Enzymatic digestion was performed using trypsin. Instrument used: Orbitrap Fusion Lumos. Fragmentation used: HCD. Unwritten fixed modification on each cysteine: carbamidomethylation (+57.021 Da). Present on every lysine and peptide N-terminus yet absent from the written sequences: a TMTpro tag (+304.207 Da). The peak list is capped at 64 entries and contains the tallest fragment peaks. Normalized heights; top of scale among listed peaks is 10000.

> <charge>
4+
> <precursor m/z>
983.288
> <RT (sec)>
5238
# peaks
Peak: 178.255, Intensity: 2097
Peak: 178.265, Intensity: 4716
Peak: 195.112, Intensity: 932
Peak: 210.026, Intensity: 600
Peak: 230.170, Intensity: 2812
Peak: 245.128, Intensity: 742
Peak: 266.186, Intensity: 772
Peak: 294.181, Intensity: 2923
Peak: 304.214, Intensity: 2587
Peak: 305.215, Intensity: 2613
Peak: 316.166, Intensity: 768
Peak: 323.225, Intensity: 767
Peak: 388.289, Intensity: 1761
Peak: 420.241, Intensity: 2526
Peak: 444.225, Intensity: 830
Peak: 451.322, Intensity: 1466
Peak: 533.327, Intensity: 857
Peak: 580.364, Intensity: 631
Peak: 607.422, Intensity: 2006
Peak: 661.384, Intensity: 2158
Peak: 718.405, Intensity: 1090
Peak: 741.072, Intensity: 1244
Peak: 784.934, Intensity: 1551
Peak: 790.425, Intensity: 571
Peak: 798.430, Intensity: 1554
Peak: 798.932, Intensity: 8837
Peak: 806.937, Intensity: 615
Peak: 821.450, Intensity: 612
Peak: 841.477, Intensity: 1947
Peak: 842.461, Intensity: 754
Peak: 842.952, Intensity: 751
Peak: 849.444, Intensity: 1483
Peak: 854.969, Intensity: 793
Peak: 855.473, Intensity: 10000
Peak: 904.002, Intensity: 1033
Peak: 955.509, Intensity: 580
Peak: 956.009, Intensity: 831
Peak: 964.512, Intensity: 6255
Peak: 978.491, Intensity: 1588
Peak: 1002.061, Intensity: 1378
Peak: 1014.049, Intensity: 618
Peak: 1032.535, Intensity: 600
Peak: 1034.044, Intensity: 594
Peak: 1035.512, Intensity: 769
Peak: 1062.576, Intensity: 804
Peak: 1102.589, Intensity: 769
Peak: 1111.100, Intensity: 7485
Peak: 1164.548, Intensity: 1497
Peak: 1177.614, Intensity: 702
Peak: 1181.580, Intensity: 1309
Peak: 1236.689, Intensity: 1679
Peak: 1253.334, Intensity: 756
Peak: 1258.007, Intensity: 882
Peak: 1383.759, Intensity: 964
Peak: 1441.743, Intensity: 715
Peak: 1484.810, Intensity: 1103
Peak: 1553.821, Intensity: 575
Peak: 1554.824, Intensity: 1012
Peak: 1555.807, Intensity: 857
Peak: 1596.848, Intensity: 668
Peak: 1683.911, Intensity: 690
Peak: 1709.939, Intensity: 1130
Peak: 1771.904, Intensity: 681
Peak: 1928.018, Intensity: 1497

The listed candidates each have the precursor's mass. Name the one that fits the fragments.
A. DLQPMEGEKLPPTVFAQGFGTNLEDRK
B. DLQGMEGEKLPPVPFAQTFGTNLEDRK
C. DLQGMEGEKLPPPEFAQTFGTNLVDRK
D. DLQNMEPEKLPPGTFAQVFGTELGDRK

B, peptide DLQGMEGEKLPPVPFAQTFGTNLEDRK. Per candidate, the matched b and y ions number 9 for A, 29 for B, 21 for C and 10 for D.

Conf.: very high, 99%
Peaks accounted for: 195.112 (internal PP), 245.128 (internal PF), 294.181 (internal PPV), 304.214 (y2(2+)), 305.215 (tag ion), 316.166 (internal PFA), 420.241 (b1), 444.225 (internal PFAQ), 451.322 (y1), 533.327 (b2), 607.422 (y2), 661.384 (b3), 718.405 (b4), 741.072 (y17(3+)), 790.425 (b9-17(2+)), 798.932 (b9(2+)), 806.937 (y11(2+)), 821.450 (a5), 842.461 (y12(2+)), 849.444 (b5), 855.473 (b10(2+)), 904.002 (b11(2+)), 955.509 (y14-18(2+)), 956.009 (y14-17(2+)), 964.512 (y14(2+)), 978.491 (b6), 1002.061 (b13(2+)), 1014.049 (y15(2+)), 1035.512 (b7), 1062.576 (y16(2+)), 1102.589 (y17-17(2+)), 1111.100 (y17(2+)), 1164.548 (b8), 1236.689 (y8), 1383.759 (y9), 1484.810 (y10), 1596.848 (b9), 1683.911 (y12), 1709.939 (b10), 1928.018 (y14)